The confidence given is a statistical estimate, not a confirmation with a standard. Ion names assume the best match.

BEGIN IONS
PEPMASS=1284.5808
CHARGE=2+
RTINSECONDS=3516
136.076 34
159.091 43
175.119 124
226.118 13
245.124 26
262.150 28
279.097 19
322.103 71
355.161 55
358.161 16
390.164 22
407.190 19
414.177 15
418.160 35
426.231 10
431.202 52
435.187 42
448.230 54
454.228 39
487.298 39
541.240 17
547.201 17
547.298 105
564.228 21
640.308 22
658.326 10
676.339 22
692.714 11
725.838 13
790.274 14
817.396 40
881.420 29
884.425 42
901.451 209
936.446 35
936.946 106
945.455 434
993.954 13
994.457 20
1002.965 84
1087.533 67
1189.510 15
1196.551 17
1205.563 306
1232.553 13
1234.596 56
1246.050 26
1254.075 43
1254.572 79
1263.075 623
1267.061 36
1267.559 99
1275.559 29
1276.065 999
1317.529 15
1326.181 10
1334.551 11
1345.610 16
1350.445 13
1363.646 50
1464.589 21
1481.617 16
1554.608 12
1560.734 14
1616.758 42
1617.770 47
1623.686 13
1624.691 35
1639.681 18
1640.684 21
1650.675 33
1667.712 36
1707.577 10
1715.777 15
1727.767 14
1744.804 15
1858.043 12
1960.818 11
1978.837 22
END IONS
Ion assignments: 1276.07 (precursor-NH3²⁺) | 945.46 (y(15)²⁺) | 1205.56 (y(19)²⁺) | 901.45 (y(7)) | 175.12 (y(1)) | 936.95 (y(15)-NH3²⁺) | 547.30 (y(4)) | 1002.97 (y(16)²⁺) | 322.10 (b(2)) | 1087.53 (y(8)) | 1234.60 (y(9)) | 355.16 (PQE internal) | 448.23 (y(3)) | 431.20 (y(3)-NH3) | 1363.65 (y(10)) | 1617.77 (y(13)-NH3 isotope) | 159.09 (W immonium) | 884.43 (y(7)-NH3) | 1616.76 (y(13)-NH3) | 435.19 (b(3)) | 817.40 (y(13)²⁺) | 454.23 (PQEV internal) | 1667.71 (b(13)) | 936.45 (y(15)-H2O²⁺) | 136.08 (Y immonium) | 1650.68 (b(13)-NH3) | 881.42 (y(14)²⁺) | 262.15 (y(2)) | 245.12 (y(2)-NH3) | 676.34 (y(5)) | 640.31 (PQEVW internal) | 564.23 (b(4)) | 1464.59 (b(12)-NH3) | 994.46 (y(16)-NH3²⁺) | 407.19 (a(3)) | 1196.55 (y(19)-H2O²⁺) | 541.24 (WPQE internal) | 1481.62 (b(12)) | 358.16 (LED internal) | 1317.53 (b(11)-NH3) | 1744.80 (y(14)-NH3) | 226.12 (PQ internal) | 993.95 (y(16)-H2O²⁺) | 1334.55 (b(11)) | 658.33 (y(5)-H2O)
Call: [Carbamyl]-DYLEDQQGGREFWPQEVWSR 99%
PTMs: carbamylation on the N-terminus
Error: +0.2 ppm
Cleavages seen: 16 of 19
Source protein: Squalene synthase (FDFT1, P37268)
Protein's organism: Homo sapiens
Observed mass: 2567.147 Da
Residues whose order the peaks leave open: G8-R10, P14-Q15

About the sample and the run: The sample derives from Homo sapiens. Recorded for this sample: clinical group: histologically normal; time: fetal; material: testis; extract: basic reversed-phase peptide fractionation; method: basic reversed-phase fractionation, LTQ Orbitrap Elite; fraction: 03. The protease here was trypsin. Fragmentation technique: HCD.